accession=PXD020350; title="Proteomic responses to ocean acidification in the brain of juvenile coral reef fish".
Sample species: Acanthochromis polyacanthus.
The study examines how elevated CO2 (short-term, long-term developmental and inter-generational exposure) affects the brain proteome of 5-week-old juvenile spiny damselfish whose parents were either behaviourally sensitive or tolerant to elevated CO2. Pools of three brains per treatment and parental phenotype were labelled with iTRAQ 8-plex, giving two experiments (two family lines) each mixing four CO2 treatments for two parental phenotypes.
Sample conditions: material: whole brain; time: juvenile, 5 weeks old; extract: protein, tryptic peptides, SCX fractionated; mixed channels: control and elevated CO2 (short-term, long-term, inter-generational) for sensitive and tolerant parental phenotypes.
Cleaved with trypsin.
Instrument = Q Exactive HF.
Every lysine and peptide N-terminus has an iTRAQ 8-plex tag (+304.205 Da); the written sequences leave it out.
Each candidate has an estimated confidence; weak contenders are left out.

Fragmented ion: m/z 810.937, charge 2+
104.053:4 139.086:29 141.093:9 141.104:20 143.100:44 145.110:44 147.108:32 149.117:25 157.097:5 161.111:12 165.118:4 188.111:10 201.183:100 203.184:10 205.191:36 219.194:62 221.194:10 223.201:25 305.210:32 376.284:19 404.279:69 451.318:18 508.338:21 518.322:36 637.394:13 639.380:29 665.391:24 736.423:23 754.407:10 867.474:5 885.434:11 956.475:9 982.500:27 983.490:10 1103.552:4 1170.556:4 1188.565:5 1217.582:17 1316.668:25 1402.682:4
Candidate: VNFAMDMGK, probability 0.99
Modified residues: only the fixed ones | Chemical formula: C57[13C]14H117N17[15N]2O19S2 | Monoisotopic mass: 1619.8625 Da | Share of listed intensity explained: 42% | Cleavages seen: 8 of 8 | Precursor neutral mass: 1619.859 Da | Order taken from the database: none
Ions assigned: imm M at 104.053 | tag ion at 305.210 | a1 at 376.284 | b1 at 404.279 | y1 at 451.318 | y2 at 508.338 | b2 at 518.322 | a3 at 637.394 | y3 at 639.380 | b3 at 665.391 | b4 at 736.423 | y4 at 754.407 | b5 at 867.474 | y5 at 885.434 | y6 at 956.475 | b6 at 982.500 | y7 at 1103.552 | b8 at 1170.556 | y8 at 1217.582